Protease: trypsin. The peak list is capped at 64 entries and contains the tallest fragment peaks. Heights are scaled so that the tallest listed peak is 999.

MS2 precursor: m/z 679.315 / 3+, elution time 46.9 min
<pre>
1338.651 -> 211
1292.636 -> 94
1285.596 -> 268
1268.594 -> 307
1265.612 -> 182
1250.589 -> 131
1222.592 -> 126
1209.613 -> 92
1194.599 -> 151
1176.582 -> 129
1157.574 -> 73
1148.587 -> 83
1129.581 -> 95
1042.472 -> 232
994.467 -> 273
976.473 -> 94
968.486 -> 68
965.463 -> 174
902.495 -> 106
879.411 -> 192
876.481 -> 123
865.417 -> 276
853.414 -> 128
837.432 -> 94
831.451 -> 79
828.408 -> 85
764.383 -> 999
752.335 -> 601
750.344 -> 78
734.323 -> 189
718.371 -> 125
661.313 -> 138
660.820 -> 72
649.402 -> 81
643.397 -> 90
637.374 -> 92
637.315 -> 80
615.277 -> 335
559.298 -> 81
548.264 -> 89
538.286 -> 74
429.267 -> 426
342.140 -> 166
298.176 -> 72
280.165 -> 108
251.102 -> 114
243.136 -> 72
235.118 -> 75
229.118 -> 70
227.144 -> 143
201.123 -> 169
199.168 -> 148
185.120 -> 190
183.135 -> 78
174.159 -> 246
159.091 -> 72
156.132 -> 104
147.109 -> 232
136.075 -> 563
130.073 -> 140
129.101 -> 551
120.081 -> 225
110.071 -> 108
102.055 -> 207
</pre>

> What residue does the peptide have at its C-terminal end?
Lysine (K)

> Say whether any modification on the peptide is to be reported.
None to report.

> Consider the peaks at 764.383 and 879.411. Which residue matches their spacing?
The spacing comes out at 115.028. That corresponds to aspartate (D), residue mass 115.027.

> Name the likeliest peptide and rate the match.
1. HPPFSADIEYDPEDYLK (secure)

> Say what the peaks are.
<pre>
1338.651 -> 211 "unassigned"
1292.636 -> 94 "unassigned"
1285.596 -> 268 "unassigned"
1268.594 -> 307 "unassigned"
1265.612 -> 182 "unassigned"
1250.589 -> 131 "unassigned"
1222.592 -> 126 "unassigned"
1209.613 -> 92 "unassigned"
1194.599 -> 151 "unassigned"
1176.582 -> 129 "unassigned"
1157.574 -> 73 "unassigned"
1148.587 -> 83 "unassigned"
1129.581 -> 95 "unassigned"
1042.472 -> 232 "y8"
994.467 -> 273 "b9"
976.473 -> 94 "unassigned"
968.486 -> 68 "unassigned"
965.463 -> 174 "unassigned"
902.495 -> 106 "unassigned"
879.411 -> 192 "y7"
876.481 -> 123 "unassigned"
865.417 -> 276 "b8"
853.414 -> 128 "unassigned"
837.432 -> 94 "unassigned"
831.451 -> 79 "unassigned"
828.408 -> 85 "unassigned"
764.383 -> 999 "y6"
752.335 -> 601 "b7"
750.344 -> 78 "unassigned"
734.323 -> 189 "b7-H2O"
718.371 -> 125 "unassigned"
661.313 -> 138 "unassigned"
660.820 -> 72 "unassigned"
649.402 -> 81 "unassigned"
643.397 -> 90 "unassigned"
637.374 -> 92 "unassigned"
637.315 -> 80 "b6"
615.277 -> 335 "PPFSAD internal"
559.298 -> 81 "unassigned"
548.264 -> 89 "b5-H2O"
538.286 -> 74 "y4"
429.267 -> 426 "unassigned"
342.140 -> 166 "unassigned"
298.176 -> 72 "unassigned"
280.165 -> 108 "unassigned"
251.102 -> 114 "unassigned"
243.136 -> 72 "unassigned"
235.118 -> 75 "b2"
229.118 -> 70 "unassigned"
227.144 -> 143 "unassigned"
201.123 -> 169 "unassigned"
199.168 -> 148 "unassigned"
185.120 -> 190 "unassigned"
183.135 -> 78 "unassigned"
174.159 -> 246 "unassigned"
159.091 -> 72 "unassigned"
156.132 -> 104 "unassigned"
147.109 -> 232 "unassigned"
136.075 -> 563 "imm(Y)"
130.073 -> 140 "unassigned"
129.101 -> 551 "y1-H2O"
120.081 -> 225 "imm(F)"
110.071 -> 108 "imm(H)"
102.055 -> 207 "imm(E)"
</pre>

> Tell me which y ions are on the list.
y4, y6, y7 and y8.

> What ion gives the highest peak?
At m/z 764.383 the ion is y6, which denotes the last 6 residues (PEDYLK), charge 1+.

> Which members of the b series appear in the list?
b2, b6, b7, b8 and b9.

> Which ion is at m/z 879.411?
Assignment for m/z 879.411: y7, i.e. the last 7 residues (DPEDYLK), charge 1+.